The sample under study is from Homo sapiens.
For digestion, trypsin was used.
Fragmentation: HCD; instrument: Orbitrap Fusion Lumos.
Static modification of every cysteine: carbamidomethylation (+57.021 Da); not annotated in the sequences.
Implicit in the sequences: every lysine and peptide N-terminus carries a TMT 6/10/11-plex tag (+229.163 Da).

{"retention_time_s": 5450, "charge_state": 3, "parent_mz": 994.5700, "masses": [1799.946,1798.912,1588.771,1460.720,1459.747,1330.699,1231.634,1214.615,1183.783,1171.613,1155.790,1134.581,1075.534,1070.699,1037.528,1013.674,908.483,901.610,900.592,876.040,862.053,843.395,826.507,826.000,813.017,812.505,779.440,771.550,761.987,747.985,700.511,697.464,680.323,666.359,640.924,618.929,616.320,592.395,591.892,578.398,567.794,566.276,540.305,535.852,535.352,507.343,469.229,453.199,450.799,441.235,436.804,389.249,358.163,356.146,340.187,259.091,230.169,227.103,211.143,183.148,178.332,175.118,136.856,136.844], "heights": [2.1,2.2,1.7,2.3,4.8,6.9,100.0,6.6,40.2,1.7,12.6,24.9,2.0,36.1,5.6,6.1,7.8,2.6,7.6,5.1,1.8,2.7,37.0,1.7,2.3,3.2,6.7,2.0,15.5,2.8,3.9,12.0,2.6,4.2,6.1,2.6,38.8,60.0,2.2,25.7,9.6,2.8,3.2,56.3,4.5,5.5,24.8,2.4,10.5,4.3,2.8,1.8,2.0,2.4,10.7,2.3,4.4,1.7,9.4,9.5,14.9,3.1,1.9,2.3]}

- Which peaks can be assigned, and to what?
  175.118: y1
389.249: y3
666.359: y5
779.440: y6
908.483: y7
1037.528: y8
1134.581: y9
567.794: y9++
1231.634: y10
616.320: y10++
1330.699: y11
1459.747: y12
1798.912: y15
700.511: b2
771.550: b3
900.592: b4
450.799: b4++
1013.674: b5
507.343: b5++
1070.699: b6
535.852: b6++
1183.783: b7
592.395: b7++
640.924: b8++
697.464: b9++
761.987: b10++
826.507: b11++
876.040: b12++
1214.615: y10-NH3
1155.790: a7
183.148: internal IP-CO
211.143: internal IP
227.103: internal PE
259.091: internal EE
340.187: internal PLE
356.146: internal PEE
358.163: internal EEV
453.199: internal PPEE
469.229: internal PLEE
680.323: internal PPEEIN
230.169: tag ion

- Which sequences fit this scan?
  1. LKAELGIPLEEVPPEEINYLTR (confidence 0.99)

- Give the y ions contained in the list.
  y1, y3, y5, y6, y7, y8, y9, y10, y11, y12 and y15.

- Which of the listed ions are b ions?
  b2, b3, b4, b5, b6, b7, b8, b9, b10, b11 and b12.

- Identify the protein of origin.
  Isopentenyl-diphosphate Delta-isomerase 1 (IDI1, Q13907), residues 112 to 133.